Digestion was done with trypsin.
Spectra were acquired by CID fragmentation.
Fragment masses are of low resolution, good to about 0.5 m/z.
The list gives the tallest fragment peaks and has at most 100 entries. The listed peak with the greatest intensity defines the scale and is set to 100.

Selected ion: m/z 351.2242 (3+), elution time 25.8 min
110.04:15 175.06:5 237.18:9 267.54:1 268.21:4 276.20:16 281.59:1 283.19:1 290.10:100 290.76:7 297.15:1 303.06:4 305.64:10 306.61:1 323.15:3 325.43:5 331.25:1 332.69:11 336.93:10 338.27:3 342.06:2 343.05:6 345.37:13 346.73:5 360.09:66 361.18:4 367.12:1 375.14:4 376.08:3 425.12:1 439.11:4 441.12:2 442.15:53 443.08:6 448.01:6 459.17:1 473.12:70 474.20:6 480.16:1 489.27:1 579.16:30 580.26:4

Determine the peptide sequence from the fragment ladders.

For precursor m/z 351.2242 and charge 3+: neutral mass 1050.651 Da.

y fragments, read from the C-terminus, starting with one water and one proton (19.018):
y1 175.06: +156.04 = R
y2 303.06: +128.00 = Q
y3 360.09: +57.03 = G
y4 473.12: +113.03 = L/I
Step from the last y ion to MH+: 578.54 = maybe W + Y, after taking off the terminal +229.16; order not shown

Series: b; read from: N-terminus; start: a proton (1.007):
b2 442.15: +441.14 = maybe D + P, or L/I + V, after taking off the terminal +229.16; order not shown
b3 579.16: +137.01 = H

Putting the steps together: [441.14]HLGQR. This is not a full sequence. Read L as L or I.

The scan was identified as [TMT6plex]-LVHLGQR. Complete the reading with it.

- [TMT6plex]-LV: calculated 441.315, observed 441.14
Peptide mass: 1050.650 Da (calculated).

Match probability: 99%
Marked peaks:
Imm-H 110.04
y1 175.06
y4^2 or y6^3 237.18
b3^2 290.10
y2 303.06
y5^2 305.64
prec-H2O^3 345.37
y3 360.09
y3 iso1 361.18
b5^2 375.14
b6^2 439.11
b2 442.15
b2 iso1 443.08
y4 473.12
y4 iso1 474.20
b3 579.16
b3 iso1 580.26